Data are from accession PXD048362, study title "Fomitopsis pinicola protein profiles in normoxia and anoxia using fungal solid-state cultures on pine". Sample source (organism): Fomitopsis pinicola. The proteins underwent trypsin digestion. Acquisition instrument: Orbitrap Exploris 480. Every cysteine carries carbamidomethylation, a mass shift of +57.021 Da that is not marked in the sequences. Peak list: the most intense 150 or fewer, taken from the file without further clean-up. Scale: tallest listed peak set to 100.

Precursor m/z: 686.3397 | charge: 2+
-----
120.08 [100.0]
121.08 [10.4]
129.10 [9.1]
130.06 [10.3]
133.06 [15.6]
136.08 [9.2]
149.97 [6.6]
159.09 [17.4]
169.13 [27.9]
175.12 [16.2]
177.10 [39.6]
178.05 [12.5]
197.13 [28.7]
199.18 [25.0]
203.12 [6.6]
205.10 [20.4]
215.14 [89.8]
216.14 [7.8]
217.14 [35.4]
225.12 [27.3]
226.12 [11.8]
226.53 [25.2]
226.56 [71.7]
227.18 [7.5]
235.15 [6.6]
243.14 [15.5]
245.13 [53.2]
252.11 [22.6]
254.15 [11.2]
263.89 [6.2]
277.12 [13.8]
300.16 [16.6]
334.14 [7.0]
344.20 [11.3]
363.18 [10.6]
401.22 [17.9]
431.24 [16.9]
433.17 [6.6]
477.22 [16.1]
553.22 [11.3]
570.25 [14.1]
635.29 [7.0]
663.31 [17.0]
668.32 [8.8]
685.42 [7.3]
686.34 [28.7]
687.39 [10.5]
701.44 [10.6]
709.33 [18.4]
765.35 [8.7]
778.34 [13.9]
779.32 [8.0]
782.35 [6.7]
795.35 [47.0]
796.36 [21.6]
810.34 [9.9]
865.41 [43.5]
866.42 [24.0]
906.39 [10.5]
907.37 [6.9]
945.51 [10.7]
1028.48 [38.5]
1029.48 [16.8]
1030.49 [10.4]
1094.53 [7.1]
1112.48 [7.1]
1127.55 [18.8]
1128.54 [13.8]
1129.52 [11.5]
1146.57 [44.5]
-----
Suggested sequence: LMVYGVYDNAAR
Match confidence: 99%
Alternative assignments: nothing close
Error: -0.3 ppm
Bond coverage: 6 of 11
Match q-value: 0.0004
Neutral mass: 1370.665 Da
Peak labels: 136.08: Y immonium | 175.12: y1+ | 217.14: a2+ | 245.13: b2+ | 344.20: b3+ | 431.24: y4+ | 686.34: parent++ | 709.33: y6+ | 865.41: y8+ | 866.42: y8+ iso1 | 1028.48: y9+ | 1029.48: y9+ iso1 | 1030.49: y9+ iso2 | 1127.55: y10+